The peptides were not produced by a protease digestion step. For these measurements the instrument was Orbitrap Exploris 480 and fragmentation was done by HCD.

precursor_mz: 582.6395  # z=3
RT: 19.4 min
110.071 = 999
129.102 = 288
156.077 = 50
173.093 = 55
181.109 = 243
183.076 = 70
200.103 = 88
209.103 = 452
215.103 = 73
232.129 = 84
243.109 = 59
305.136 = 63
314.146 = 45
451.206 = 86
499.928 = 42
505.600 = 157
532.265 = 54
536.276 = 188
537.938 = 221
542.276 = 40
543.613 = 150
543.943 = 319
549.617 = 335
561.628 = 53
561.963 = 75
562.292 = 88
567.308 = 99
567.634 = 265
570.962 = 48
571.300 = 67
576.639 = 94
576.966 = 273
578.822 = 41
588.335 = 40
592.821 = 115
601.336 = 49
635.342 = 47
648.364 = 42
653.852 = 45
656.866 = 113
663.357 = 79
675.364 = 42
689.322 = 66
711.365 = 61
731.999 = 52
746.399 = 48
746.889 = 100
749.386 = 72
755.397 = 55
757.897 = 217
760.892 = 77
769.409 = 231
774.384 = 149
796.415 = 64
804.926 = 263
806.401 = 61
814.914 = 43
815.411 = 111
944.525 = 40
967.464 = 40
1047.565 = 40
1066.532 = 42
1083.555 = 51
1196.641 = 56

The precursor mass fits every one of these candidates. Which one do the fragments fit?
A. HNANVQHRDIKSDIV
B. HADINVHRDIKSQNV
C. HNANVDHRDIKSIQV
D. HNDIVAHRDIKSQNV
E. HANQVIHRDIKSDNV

E = HANQVIHRDIKSDNV.

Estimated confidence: confident
Annotated peaks:
- H immonium, 110.071
- a2, 181.109
- b2, 209.103
- y2-NH3, 215.103
- y2, 232.129
- internal NQ, 243.109
- b3-H2O, 305.136
- internal ANQ, 314.146
- b4, 451.206
- b5-H2O, 532.265
- b9++, 536.276
- y9++, 542.276
- precursor-H2O+++, 576.639
- precursor-NH3+++, 576.966
- b10++, 592.821
- y11++, 648.364
- b11++, 656.866
- b6, 663.357
- y6, 675.364
- b13-NH3++, 749.386
- b13++, 757.897
- y13-NH3++, 760.892
- y13++, 769.409
- y14-NH3++, 796.415
- y14++, 804.926
- b14-NH3++, 806.401
- b14++, 814.914
- y9-NH3, 1066.532
- y9, 1083.555
- y10, 1196.641